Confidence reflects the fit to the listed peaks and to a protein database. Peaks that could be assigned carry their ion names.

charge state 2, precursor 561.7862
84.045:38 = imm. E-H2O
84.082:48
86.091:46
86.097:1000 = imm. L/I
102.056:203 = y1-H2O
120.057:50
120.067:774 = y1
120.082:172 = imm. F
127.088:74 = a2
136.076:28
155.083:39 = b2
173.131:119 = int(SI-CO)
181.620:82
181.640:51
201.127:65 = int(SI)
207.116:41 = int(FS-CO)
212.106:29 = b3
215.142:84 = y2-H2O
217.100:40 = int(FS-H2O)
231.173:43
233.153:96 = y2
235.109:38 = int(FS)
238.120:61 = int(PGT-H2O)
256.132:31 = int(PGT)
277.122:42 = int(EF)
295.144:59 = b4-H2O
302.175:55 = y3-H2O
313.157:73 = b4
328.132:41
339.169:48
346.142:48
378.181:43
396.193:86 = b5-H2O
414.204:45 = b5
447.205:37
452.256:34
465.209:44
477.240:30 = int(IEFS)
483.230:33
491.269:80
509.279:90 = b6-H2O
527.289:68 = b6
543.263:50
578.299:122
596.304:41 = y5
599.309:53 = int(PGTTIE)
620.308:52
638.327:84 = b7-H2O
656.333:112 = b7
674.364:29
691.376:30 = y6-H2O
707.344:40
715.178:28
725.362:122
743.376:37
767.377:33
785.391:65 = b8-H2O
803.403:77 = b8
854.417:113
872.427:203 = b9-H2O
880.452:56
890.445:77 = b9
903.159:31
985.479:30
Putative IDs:
#1 GPGTTIEFSIT (0.99)
Modifications: none; Elemental formula: C50H79N11O18; Share of listed intensity explained: 74%; Bond coverage: 9 of 10; Measured neutral mass: 1121.558 Da; Specificity: one end was not made by the enzyme

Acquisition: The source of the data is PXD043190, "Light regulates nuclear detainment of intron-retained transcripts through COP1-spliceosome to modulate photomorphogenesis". The biological source of the sample is Arabidopsis thaliana. Sample conditions: genotype: DCS2 overexpression (YFP tag); treatment: immunoprecipitation bait DCS2 (YFP tag). Protein digestion was performed with trypsin. Instrument used: Orbitrap Fusion. Fragmentation used: HCD.